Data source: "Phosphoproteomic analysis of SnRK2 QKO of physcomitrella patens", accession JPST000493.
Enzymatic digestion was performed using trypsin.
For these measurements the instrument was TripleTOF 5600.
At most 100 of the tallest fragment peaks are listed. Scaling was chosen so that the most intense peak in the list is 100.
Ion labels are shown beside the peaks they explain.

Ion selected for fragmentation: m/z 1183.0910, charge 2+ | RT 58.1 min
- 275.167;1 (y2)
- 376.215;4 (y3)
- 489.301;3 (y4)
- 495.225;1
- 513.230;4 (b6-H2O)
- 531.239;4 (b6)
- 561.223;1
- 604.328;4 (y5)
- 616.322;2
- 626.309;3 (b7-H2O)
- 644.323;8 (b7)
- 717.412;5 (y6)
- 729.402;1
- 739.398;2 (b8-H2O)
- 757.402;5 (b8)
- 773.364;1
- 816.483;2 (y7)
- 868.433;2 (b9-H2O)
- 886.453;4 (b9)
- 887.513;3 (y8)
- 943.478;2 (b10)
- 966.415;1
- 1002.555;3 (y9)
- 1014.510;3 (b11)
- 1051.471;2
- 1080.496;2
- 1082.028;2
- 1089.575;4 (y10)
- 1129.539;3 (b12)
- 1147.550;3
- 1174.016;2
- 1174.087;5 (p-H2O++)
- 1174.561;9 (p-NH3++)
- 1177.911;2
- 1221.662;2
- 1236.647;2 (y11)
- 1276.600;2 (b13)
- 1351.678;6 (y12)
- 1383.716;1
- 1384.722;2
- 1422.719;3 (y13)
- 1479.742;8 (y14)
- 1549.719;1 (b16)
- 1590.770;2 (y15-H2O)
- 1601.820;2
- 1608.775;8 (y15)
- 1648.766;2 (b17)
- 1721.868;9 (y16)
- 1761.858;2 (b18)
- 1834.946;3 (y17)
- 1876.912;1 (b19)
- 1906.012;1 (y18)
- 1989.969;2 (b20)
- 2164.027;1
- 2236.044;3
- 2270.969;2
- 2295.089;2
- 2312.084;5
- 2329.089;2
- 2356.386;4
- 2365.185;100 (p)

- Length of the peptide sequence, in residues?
  A total of 23 residues.

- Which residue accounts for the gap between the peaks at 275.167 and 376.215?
  The gap is 101.048, which matches threonine (T), residue mass 101.048.

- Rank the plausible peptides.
  SDLGSAIIEGADFSDAVLDLTQK
Estimated confidence: 0.99

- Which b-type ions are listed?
  b6, b7, b8, b9, b10, b11, b12, b13, b16, b17, b18, b19 and b20.